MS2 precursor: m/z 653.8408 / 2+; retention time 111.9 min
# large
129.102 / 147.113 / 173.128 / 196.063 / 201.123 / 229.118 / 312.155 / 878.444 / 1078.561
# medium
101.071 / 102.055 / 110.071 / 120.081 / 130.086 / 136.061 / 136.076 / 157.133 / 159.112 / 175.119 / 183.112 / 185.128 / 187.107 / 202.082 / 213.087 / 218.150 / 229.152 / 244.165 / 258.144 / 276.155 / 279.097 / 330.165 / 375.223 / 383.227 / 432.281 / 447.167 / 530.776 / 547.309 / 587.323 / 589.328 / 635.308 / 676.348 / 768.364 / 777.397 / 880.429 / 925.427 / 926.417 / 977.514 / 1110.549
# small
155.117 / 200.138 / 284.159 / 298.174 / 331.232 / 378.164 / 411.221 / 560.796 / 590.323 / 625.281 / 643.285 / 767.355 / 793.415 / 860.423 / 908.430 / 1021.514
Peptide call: VETVTTEDTLAK
Est. probability: 99%
Other candidates: none
Chemical formula: C55H95N13O23; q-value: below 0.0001; Precursor neutral mass: 1305.667 Da; Residues the ladder does not order: V1-E2
Assignments:
- 102.055: Imm-E
- 129.102: y1-H2O
- 130.086: y1-NH3
- 147.113: y1
- 157.133: internal LA-CO
- 185.128: internal LA
- 200.138: y2-H2O
- 201.123: a2
- 218.150: y2
- 229.118: b2
- 312.155: b3-H2O
- 330.165: b3
- 331.232: y3
- 411.221: b4-H2O
- 432.281: y4
- 530.776: y10-H2O^2
- 547.309: y5
- 676.348: y6
- 777.397: y7
- 878.444: y8
- 977.514: y9
- 1078.561: y10

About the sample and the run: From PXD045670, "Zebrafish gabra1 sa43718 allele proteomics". The sample under study is from Danio rerio. Experimental condition: material: whole brain homogenate. Cleavage enzyme: trypsin. The instrument in this experiment was Q Exactive.